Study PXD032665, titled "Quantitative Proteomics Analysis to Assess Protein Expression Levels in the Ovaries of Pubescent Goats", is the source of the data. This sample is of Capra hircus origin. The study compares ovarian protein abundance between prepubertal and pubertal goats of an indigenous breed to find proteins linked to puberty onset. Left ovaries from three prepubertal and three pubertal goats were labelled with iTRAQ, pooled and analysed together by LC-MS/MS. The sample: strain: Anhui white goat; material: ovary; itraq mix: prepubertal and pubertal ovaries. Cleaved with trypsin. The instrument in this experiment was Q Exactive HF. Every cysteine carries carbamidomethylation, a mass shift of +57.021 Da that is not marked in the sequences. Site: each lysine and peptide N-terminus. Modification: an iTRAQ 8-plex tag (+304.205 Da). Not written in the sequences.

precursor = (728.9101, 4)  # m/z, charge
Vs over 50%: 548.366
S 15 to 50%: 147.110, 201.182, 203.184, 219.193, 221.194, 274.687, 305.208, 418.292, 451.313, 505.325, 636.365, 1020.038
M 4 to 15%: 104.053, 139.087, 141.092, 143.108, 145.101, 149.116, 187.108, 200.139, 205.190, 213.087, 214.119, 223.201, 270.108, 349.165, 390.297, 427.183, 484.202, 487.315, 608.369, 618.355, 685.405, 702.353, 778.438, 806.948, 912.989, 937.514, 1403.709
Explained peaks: 451.31 y1, 548.37 y2, 274.69 y2^2, 418.29 b1, 505.33 b2, 636.37 b3, 937.51 b6, 685.41 b7^2, 778.44 b9^2, 806.95 b10^2, 912.99 b12^2, 1020.04 b14^2, 487.32 b2-H2O, 618.36 b3-H2O, 390.30 a1, 608.37 a3, 213.09 int(PD), 214.12 int(VN), 270.11 int(GPD), 104.05 immonium M
Rank 1: ISMPGFKGEGPDVDVNLPK - confident
Monoisotopic mass: 2911.6245 Da
Error: -4.5 ppm
Matched intensity: 65%
Bonds covered: 11 of 18
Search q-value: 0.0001
Source protein: AHNAK nucleoprotein (AHNAK, A0A452EQJ4)
Position in protein: 2562-2580
Residues whose order the peaks leave open: P4-F6, G8-E9, P11-D12, V13-D14, V15-L17